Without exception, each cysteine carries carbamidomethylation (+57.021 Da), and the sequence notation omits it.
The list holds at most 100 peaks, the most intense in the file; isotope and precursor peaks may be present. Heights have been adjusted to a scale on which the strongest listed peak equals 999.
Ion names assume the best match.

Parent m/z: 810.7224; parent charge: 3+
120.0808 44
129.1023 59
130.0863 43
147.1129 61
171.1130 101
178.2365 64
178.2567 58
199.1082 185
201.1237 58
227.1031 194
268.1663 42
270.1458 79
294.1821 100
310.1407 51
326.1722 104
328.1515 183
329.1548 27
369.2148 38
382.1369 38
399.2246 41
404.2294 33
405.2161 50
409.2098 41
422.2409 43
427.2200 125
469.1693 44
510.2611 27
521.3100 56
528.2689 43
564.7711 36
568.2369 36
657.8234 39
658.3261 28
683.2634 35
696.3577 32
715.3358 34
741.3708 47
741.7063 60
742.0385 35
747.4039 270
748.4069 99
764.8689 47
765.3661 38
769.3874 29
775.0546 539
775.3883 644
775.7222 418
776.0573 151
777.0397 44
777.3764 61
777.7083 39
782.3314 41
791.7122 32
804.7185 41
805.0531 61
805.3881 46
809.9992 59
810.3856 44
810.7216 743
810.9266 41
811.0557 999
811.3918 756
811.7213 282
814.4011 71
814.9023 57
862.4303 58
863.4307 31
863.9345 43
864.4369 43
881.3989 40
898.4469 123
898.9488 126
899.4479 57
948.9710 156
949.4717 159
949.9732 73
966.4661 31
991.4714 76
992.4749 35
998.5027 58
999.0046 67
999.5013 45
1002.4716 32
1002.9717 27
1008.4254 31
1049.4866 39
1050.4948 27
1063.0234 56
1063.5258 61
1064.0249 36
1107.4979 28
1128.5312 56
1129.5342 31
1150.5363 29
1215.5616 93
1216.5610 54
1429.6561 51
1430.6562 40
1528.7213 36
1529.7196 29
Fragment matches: no ion series assigned
Peptide matches: unidentified

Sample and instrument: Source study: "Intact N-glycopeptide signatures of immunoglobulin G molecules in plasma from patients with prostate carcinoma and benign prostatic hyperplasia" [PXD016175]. organism=Homo sapiens. The peptides come from proteins digested with trypsin. The measurements used Orbitrap Fusion Lumos as the mass spectrometer and HCD for fragmentation.